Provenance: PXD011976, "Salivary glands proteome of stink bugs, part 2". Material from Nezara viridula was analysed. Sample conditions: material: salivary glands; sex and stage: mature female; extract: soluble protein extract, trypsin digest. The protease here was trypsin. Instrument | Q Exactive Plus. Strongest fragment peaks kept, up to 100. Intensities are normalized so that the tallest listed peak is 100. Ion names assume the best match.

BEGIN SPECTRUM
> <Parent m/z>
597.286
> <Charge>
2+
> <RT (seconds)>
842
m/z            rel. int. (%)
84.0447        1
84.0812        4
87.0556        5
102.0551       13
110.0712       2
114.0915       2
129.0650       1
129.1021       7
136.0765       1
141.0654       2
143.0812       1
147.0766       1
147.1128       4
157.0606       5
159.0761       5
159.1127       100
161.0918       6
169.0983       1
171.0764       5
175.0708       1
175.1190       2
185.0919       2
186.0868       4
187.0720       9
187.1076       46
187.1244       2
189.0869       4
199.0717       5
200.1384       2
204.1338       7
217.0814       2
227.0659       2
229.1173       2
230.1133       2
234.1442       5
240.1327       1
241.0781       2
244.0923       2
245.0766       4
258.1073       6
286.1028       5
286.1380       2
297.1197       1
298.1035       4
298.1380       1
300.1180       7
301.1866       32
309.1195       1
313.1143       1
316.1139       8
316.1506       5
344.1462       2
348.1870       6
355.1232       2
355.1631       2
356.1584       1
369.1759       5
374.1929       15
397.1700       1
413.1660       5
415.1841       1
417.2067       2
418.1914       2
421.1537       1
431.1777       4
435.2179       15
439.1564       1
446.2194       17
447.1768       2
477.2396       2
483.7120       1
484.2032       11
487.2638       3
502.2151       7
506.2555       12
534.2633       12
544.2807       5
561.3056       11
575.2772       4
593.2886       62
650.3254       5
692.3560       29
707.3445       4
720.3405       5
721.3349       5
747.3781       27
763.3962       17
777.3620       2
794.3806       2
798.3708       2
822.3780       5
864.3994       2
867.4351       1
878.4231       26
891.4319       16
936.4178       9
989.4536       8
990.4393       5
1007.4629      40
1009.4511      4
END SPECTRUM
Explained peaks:
mz,ion
147.1128,y(1) +K
234.1442,y(2) +S
348.1870,y(3) +N
435.2179,y(4) +S
506.2555,y(5) +A
593.2886,y(6) +S
692.3560,y(7) +V
763.3962,y(8) +A
878.4231,y(9) +D
1007.4629,y(10) +E
187.1076,b(2) +SV
316.1506,b(3) +E
431.1777,b(4) +D
502.2151,b(5) +A
129.1021,y(1)-H2O
417.2067,y(4)-H2O
418.1914,y(4)-NH3
575.2772,y(6)-H2O
989.4536,y(10)-H2O
990.4393,y(10)-NH3
169.0983,b(2)-H2O
298.1380,b(3)-H2O
413.1660,b(4)-H2O
484.2032,b(5)-H2O
159.1127,a(2)
141.0654,internal SA-H2O
159.0761,internal SA
187.0720,internal DA
217.0814,internal ED-CO
227.0659,internal ED-H2O
229.1173,internal VE
245.0766,internal ED
286.1380,internal DAV
298.1035,internal EDA-H2O
316.1139,internal EDA
344.1462,internal VED
415.1841,internal VEDA
84.0447,E-H2O immonium
84.0812,K-NH3 immonium
87.0556,N immonium
102.0551,E immonium
Assignment: SVEDAVSASNSK
Match confidence: confident, 99%
PTMs: none; Monoisotopic mass: 1192.5572 Da; Explained intensity: 64%; Bonds covered: 10 of 11; Protein match: Kinectin (NEZAVI_LOCUS4771, A0A9P0ED43); Residues: 694-705; Taxon: Nezara viridula; Observed mass: 1192.557 Da; Residues the ladder does not order: S1-V2